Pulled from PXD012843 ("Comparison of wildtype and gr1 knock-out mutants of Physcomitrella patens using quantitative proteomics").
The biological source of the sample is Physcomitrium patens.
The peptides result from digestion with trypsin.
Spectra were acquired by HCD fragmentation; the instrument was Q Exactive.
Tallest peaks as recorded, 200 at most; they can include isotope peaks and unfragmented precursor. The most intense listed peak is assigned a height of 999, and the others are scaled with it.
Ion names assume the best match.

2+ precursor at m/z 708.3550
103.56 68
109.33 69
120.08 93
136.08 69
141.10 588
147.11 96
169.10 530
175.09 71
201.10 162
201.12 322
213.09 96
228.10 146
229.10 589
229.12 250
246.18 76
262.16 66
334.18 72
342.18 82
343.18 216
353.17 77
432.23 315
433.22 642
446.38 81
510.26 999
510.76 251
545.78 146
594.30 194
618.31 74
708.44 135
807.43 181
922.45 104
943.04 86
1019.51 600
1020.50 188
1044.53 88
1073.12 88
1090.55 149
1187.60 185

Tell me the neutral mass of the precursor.
1414.695 Da. Working: subtract the proton mass 1.00728 from the m/z, then multiply by 2.

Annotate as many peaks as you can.
147.11  y1
246.18  y2
807.43  y7
922.45  y8
1019.51  y9
510.26  y9++
1090.55  y10
545.78  y10++
1187.60  y11
594.30  y11++
229.12  b2
201.12  a2
141.10  internal-PA-CO
169.10  internal-PA
213.09  internal-PD
120.08  immonium F
510.76  y9++ 13C

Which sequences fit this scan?
  VEPAPDAEDFVVK (prob. 0.99)

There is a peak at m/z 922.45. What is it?
m/z 922.45 is due to y8, that is, the last 8 residues (DAEDFVVK), charge 1+.

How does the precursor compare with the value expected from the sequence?
Calc. m/z 708.3563, error -1.8 ppm.

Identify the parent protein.
Single-stranded DNA binding protein Ssb-like OB fold domain-containing protein (LOC112277524, A9T5G0), residues 108 to 120.

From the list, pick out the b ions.
b2.